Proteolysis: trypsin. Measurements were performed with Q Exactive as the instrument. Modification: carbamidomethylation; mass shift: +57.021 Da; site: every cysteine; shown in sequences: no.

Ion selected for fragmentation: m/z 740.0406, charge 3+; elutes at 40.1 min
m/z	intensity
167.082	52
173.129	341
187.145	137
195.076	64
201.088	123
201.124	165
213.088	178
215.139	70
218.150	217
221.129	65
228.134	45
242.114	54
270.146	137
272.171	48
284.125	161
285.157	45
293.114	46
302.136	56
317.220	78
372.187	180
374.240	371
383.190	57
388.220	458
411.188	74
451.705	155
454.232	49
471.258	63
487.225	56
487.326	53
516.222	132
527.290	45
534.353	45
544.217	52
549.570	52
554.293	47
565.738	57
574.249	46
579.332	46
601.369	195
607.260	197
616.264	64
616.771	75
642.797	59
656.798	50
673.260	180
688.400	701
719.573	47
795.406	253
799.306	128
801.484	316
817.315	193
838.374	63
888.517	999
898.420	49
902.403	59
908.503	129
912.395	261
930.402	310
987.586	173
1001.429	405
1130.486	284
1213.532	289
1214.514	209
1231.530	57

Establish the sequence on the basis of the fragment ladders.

At charge 3+, a precursor m/z of 740.0406 gives a neutral mass of 2217.100 Da.

y series read C-terminus first; origin at water plus a proton (19.018):
y2 218.150: +199.132 = a gap that may be A + K (this step gives no order)
y3 317.220: +99.070 = V
y4 374.240: +57.020 = G
y5 487.326: +113.086 = L/I
y6 601.369: +114.043 = N
y7 688.400: +87.031 = S
y8 801.484: +113.084 = L/I
y9 888.517: +87.033 = S
y10 987.586: +99.069 = V
The last y ion falls 1230.52 short of MH+, which corresponds to a gap of unknown composition

From a start of one proton (1.007), the b ions read from the N-terminal end:
b2 293.114: +292.107 = a gap that may be E + Y (this step gives no order)
b4 544.217: +251.103 = a gap that may be H + N (this step gives no order)
b5 673.260: +129.043 = E
b7 817.315: +144.055 = a gap that may be G + S (this step gives no order)
b8 930.402: +113.087 = L/I
b9 1001.429: +71.027 = A
b10 1130.486: +129.057 = E
b11 1231.530: +101.044 = T

Partial sequence: [292.107 Da][251.103 Da]E[144.055 Da]LAETVSLSNLGV[199.132 Da]. I and L are not distinguished.

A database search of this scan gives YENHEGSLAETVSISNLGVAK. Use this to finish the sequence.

YE weighs 292.106, for the gap of 292.107.
NH weighs 251.102, for the gap of 251.103.
GS weighs 144.053, for the gap of 144.055.
AK weighs 199.132, for the gap of 199.132.
Its calculated mass is 2217.091 Da, and the precursor gives 2217.100.

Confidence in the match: 0.99
Labelled peaks:
- 218.150: y(2) +AK
- 317.220: y(3) +V
- 374.240: y(4) +G
- 487.326: y(5) +L
- 601.369: y(6) +N
- 688.400: y(7) +S
- 801.484: y(8) +I
- 888.517: y(9) +S
- 987.586: y(10) +V
- 293.114: b(2) +YE
- 544.217: b(4) +NH
- 673.260: b(5) +E
- 817.315: b(7) +GS
- 930.402: b(8) +L
- 1001.429: b(9) +A
- 1130.486: b(10) +E
- 565.738: b(10)²⁺
- 1231.530: b(11) +T
- 616.264: b(11)²⁺
- 201.124: y(2)-NH3
- 799.306: b(7)-H2O
- 912.395: b(8)-H2O
- 1214.514: b(11)-NH3
- 607.260: b(11)-H2O²⁺
- 656.798: b(12)-H2O²⁺
- 516.222: a(4)
- 902.403: a(8)
- 201.088: int(AE)
- 228.134: int(NL)
- 284.125: int(AET-H2O)
- 285.157: int(NLG)
- 302.136: int(AET)
- 372.187: int(SNLG)
- 616.771: b(11)²⁺ M+1